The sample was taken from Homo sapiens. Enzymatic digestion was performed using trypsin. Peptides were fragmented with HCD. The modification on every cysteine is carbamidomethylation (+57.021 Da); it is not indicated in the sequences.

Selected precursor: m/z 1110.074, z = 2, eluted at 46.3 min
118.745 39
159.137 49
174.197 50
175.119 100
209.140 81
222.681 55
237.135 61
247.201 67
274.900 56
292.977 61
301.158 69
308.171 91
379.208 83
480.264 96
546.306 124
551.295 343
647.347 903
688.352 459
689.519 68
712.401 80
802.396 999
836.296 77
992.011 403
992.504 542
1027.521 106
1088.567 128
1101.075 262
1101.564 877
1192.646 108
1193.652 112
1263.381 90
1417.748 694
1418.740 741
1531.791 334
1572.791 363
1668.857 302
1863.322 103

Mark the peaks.
y1+ 175.119, y5+ 546.306, y6+ 647.347, y11+ 1192.646, y13+ 1417.748, y14+ 1531.791, y15+ 1668.857, y19++ 992.011, b2+ 237.135, b3+ 308.171, b4+ 379.208, b5+ 480.264, b6+ 551.295, b7+ 688.352, b8+ 802.396, b10+ 1027.521, b15+ 1572.791, a2+ 209.140, prec-H2O++ 1101.075, prec-NH3++ 1101.564, y19++ isotope 992.504, y11+ isotope 1193.652, y13+ isotope 1418.740

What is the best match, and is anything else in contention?
#1 HVAATAHNPQGFLIDTSQGVR (prob. 99%)